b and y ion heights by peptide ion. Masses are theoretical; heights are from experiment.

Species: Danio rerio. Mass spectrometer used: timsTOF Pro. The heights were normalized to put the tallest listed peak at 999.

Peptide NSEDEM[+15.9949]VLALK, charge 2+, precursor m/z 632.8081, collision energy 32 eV
331.234; 999 (y3)
444.318; 990 (y4)
260.197; 768 (y2)
934.491; 629 (y8)
1005.419; 629 (b9)
819.464; 611 (y7)
722.230; 472 (b6)
690.422; 444 (y6)
821.298; 435 (b7)
543.386; 416 (y5)
331.125; 379 (b3)
1063.534; 351 (y9)
575.194; 296 (b5)
934.382; 259 (b8)
1150.566; 120 (y10)
446.152; 83 (b4)

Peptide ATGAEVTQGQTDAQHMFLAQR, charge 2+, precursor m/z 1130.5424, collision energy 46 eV
630.309; 999 (b7)
758.368; 809 (b8)
1317.637; 809 (y11)
301.151; 690 (b4)
902.466; 666 (y7)
1159.523; 595 (b12)
303.178; 547 (y2)
430.193; 523 (b5)
529.262; 285 (b6)
487.299; 238 (y4)
634.367; 238 (y5)
765.408; 238 (y6)
1030.525; 214 (y8)
1101.562; 214 (y9)
1502.717; 214 (y13)

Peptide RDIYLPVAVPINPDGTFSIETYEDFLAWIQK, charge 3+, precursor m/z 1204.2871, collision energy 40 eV
388.255; 999 (y3)
574.335; 535 (y4)
661.367; 447 (b5)
275.171; 358 (y2)
1027.594; 270 (b9)
1292.634; 264 (y22^2)
810.941; 215 (b15^2)
978.515; 182 (b18^2)
928.525; 180 (b8)
464.766; 178 (b8^2)
514.300; 178 (b9^2)
1231.634; 176 (b22^2)
676.390; 170 (b12^2)
724.917; 168 (b13^2)
1035.057; 163 (b19^2)
1130.544; 161 (y19^2)
1149.594; 159 (y9)
1312.657; 159 (y10)
1237.730; 157 (b11)
758.456; 155 (y6)
1351.773; 155 (b12)
645.372; 147 (y5)
429.248; 123 (b7^2)
619.369; 123 (b11^2)
272.135; 121 (b2)
385.219; 121 (b3)
871.935; 114 (y14^2)
1519.263; 112 (b27^2)
379.713; 104 (b6^2)
782.430; 98 (b14^2)
1020.551; 96 (y8)
1150.102; 94 (b21^2)
945.470; 90 (y15^2)
995.993; 90 (y16^2)
857.488; 88 (b7)
1475.747; 88 (y26^2)
861.465; 86 (b16^2)
934.999; 84 (b17^2)
758.420; 82 (b6)
828.419; 82 (y13^2)
1542.747; 82 (y12)
1668.845; 80 (b29^2)
1353.668; 74 (b24^2)
1099.578; 72 (b20^2)
1612.303; 72 (b28^2)
1124.646; 59 (b10)
1377.687; 55 (y24^2)
707.356; 53 (y11^2)
1413.705; 53 (y11)
1483.745; 49 (b26^2)
1342.168; 47 (y23^2)
656.832; 45 (y10^2)
331.187; 43 (b5^2)
1187.566; 43 (y20^2)
1427.203; 41 (b25^2)
1296.155; 39 (b23^2)
548.283; 22 (b4)
1024.504; 22 (y17^2)
1670.363; 22 (y29^2)
562.827; 20 (b10^2)
1655.832; 20 (y13)
905.524; 18 (y7)
1427.221; 18 (y25^2)
1613.821; 18 (y28^2)

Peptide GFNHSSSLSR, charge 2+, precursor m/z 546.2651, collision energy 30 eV
636.331; 999 (y6)
375.235; 799 (y3)
262.151; 658 (y2)
1034.501; 658 (y9)
773.390; 611 (y7)
887.433; 588 (y8)
549.299; 552 (y5)
456.199; 505 (b4)
462.267; 458 (y4)
830.379; 447 (b8)
917.411; 411 (b9)
319.140; 317 (b3)
543.231; 259 (b5)
717.295; 106 (b7)

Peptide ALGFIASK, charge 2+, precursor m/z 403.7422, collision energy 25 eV
622.356; 999 (y6)
418.266; 798 (y4)
565.334; 700 (y5)
305.182; 597 (y3)
389.218; 525 (b4)
242.150; 324 (b3)
735.440; 311 (y7)
234.145; 234 (y2)
502.302; 195 (b5)
660.372; 71 (b7)

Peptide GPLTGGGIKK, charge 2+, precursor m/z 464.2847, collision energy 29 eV
559.356; 999 (y6)
660.404; 805 (y7)
773.488; 442 (y8)
268.166; 223 (b3)
275.208; 198 (y2)
502.335; 161 (y5)
426.235; 140 (b5)
540.278; 91 (b7)
653.362; 83 (b8)
369.213; 54 (b4)
388.292; 45 (y3)
445.313; 45 (y4)

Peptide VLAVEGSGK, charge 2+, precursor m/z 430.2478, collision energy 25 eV
760.420; 999 (y8)
291.166; 528 (y3)
348.188; 528 (y4)
647.336; 240 (y7)
477.230; 221 (y5)
576.299; 202 (y6)

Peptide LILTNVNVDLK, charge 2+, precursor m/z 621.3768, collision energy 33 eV
375.224; 999 (y3)
902.494; 910 (y8)
801.446; 856 (y7)
340.259; 803 (b3)
260.197; 714 (y2)
227.175; 660 (b2)
474.292; 606 (y4)
687.404; 553 (y6)
1015.578; 464 (y9)
588.335; 428 (y5)
441.307; 375 (b4)

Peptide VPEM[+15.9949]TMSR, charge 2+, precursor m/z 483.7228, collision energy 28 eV
641.275; 999 (y5)
494.239; 680 (y4)
393.191; 550 (y3)
867.370; 384 (y7)
770.317; 349 (y6)
262.151; 260 (y2)
326.171; 219 (b3)
473.206; 130 (b4)
574.254; 71 (b5)
175.119; 53 (y1)

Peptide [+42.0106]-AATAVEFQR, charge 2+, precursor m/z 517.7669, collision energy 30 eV
579.289; 999 (y4)
357.177; 948 (b4)
456.245; 914 (b5)
678.357; 880 (y5)
749.394; 745 (y6)
303.178; 711 (y2)
921.479; 626 (y8)
450.246; 474 (y3)
286.140; 356 (b3)
850.442; 220 (y7)

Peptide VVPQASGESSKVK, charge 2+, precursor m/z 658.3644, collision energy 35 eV
892.473; 999 (y9)
734.404; 795 (y7)
821.436; 640 (y8)
461.308; 601 (y4)
246.181; 582 (y2)
424.255; 543 (b4)
548.340; 524 (y5)
1169.616; 504 (b12)
374.276; 417 (y3)
495.293; 407 (b5)
677.383; 398 (y6)
1117.585; 242 (y11)
1020.532; 233 (y10)

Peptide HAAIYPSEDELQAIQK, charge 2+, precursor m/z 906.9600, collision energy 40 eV
556.288; 999 (b5)
393.224; 731 (b4)
459.293; 447 (y4)
280.140; 374 (b3)
829.478; 366 (y7)
1257.632; 333 (y11)
1160.579; 317 (y10)
275.171; 244 (y2)
700.435; 235 (y6)
869.415; 235 (b8)
388.255; 219 (y3)
1073.547; 179 (y9)
1354.627; 171 (b12)
1113.485; 154 (b10)
1420.695; 154 (y12)
1533.780; 146 (y13)
587.351; 73 (y5)
653.341; 73 (b6)
944.505; 73 (y8)